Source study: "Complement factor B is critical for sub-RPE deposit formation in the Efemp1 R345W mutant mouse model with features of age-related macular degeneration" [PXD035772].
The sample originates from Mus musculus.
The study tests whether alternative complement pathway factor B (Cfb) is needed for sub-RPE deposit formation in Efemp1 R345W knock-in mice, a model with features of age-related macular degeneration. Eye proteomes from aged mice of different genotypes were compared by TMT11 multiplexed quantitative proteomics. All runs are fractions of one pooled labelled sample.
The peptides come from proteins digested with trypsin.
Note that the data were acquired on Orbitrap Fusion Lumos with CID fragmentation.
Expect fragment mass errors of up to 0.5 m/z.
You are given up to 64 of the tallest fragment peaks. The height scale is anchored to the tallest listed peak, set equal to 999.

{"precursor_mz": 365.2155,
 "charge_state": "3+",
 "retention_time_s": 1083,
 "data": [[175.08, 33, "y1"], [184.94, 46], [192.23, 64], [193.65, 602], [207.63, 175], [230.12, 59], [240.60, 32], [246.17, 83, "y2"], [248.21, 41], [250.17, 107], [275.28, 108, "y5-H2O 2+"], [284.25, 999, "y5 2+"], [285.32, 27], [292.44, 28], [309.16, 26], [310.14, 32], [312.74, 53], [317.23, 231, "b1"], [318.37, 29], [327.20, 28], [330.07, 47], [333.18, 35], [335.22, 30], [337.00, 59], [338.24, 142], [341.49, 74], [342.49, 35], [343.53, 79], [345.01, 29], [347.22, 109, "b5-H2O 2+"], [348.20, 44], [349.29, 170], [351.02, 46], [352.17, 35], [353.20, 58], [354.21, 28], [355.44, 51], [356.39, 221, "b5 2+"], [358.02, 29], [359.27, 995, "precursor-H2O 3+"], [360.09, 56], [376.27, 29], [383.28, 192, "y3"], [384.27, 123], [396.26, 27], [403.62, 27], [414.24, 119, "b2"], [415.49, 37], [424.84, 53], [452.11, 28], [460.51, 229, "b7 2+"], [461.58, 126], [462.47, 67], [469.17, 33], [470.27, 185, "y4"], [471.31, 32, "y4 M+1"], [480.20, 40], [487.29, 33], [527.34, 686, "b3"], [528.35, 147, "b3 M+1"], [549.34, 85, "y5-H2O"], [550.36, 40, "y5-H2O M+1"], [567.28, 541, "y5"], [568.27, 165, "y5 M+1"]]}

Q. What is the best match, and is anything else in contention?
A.
1. (tmt)-SPLPSHAR	0.99